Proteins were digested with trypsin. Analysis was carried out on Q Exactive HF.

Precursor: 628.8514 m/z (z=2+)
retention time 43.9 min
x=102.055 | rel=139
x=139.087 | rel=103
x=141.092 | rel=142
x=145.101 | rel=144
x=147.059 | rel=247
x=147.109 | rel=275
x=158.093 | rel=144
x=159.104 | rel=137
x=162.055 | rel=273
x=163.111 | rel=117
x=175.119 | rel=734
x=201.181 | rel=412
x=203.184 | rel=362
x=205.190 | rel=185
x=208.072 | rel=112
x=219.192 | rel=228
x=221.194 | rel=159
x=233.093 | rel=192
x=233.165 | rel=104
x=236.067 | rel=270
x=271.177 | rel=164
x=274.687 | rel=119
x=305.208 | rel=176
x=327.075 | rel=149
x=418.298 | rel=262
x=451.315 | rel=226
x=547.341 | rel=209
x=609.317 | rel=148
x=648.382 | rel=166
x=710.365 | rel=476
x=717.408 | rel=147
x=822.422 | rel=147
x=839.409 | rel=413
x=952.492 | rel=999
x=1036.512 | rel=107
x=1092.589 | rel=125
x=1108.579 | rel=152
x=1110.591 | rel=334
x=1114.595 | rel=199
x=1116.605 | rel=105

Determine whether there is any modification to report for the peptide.
The answer is yes: an iTRAQ 8-plex tag on the N-terminus and propionamide on C4.

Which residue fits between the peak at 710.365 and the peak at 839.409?
The gap equals 129.044 and corresponds to glutamate (E), which has a residue mass of 129.043.

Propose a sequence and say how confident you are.
[+304.2054]-LETC[+71.0371]FLR (strong)

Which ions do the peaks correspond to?
102.055: immonium E, 158.093: y1-NH3, 175.119: y1, 271.177: y2-NH3, 418.298: b1, 547.341: b2, 609.317: y4, 648.382: b3, 710.365: y5, 822.422: b4, 839.409: y6

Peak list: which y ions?
y1, y4, y5 and y6.

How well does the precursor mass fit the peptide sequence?
The expected m/z is 628.8524, making the error -1.5 ppm.

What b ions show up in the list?
b1, b2, b3 and b4.